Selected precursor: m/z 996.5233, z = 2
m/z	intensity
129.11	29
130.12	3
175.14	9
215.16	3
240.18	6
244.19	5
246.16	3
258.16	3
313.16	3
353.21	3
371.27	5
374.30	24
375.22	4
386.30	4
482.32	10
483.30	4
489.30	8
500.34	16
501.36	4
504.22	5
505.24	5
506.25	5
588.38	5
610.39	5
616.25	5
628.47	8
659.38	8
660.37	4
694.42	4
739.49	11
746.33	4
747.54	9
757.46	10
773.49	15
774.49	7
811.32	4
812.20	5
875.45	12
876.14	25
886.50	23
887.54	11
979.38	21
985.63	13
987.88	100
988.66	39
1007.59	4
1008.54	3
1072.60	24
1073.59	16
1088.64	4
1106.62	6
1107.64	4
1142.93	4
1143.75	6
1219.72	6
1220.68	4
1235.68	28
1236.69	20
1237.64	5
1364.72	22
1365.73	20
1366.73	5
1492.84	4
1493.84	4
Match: ELKEKEYSVLNAVDQAR (prob. 0.99)
PTMs: none
Theoretical neutral mass: 1991.0324 Da
Precursor error: -0.2 ppm
Explained intensity: 70%
Measured neutral mass: 1991.032 Da
Ion assignments: {"y1": 175.14, "y2": 246.16, "y3": 374.30, "y4": 489.30, "y5": 588.38, "y6": 659.38, "y7": 773.49, "y8": 886.50, "y9": 985.63, "y10": 1072.60, "y11": 1235.68, "y12": 1364.72, "y13": 1492.84, "y15++": 875.45, "b3": 371.27, "b4": 500.34, "b5": 628.47, "b6": 757.46, "b8": 1007.59, "b9": 1106.62, "b10": 1219.72, "b3-H2O": 353.21, "b4-H2O": 482.32, "b5-H2O": 610.39, "b6-H2O": 739.49, "b9-H2O": 1088.64, "a2": 215.16, "prec-H2O++": 987.88, "y3 iso1": 375.22, "b4 iso1": 501.36, "y6 iso1": 660.37, "y7 iso1": 774.49, "y8 iso1": 887.54, "y10 iso1": 1073.59, "b9 iso1": 1107.64, "b10 iso1": 1220.68, "y11 iso1": 1236.69, "y12 iso1": 1365.73, "y13 iso1": 1493.84}

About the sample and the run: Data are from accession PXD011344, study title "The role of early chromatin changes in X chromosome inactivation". Organism: Mus musculus. Sample details: strain: TX1072 female embryonic stem cell line or derived clone; material: embryonic stem cell nuclear extract; extract: anti-FLAG immunoprecipitation, on-bead digest. Enzyme: trypsin. Peptides were fragmented with HCD and the spectra were recorded on Orbitrap Fusion. The fragment scans are low resolution (about ±0.5 m/z).